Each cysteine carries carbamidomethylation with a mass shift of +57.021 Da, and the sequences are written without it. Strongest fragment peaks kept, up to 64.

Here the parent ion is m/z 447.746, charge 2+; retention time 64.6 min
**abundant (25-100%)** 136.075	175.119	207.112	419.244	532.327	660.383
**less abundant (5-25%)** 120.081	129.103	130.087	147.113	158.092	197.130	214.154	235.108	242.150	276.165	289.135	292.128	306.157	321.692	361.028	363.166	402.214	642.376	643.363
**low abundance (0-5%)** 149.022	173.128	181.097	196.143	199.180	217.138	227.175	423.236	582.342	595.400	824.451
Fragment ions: 175.119 y(1) | 306.157 y(2) | 419.244 y(3) | 532.327 y(4) | 660.383 y(5) | 235.108 b(2) | 363.166 b(3) | 158.092 y(1)-NH3 | 289.135 y(2)-NH3 | 402.214 y(3)-NH3 | 643.363 y(5)-NH3 | 207.112 a(2) | 199.180 IL-CO internal | 214.154 QI-CO internal | 227.175 IL internal | 242.150 QI internal | 292.128 YQ internal | 136.075 imm. Y
Proposed sequence: AYQILMR
Confidence in the match: confident, 99%
PTMs: none
Intensity explained: 81%
Cleavages seen: 5 of 6
Protein's organism: Rattus norvegicus
Neutral mass: 893.477 Da
Order not fixed by the main ion series: A1-Y2

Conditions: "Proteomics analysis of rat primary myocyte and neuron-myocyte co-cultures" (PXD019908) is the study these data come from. The biological material was derived from Rattus norvegicus. Recorded for this sample: material: neonatal cardiomyocyte and sympathetic neuron co-culture cells; treatment: co-culture with sympathetic stellate neurons. Enzyme: trypsin. Instrument for these spectra: Q Exactive.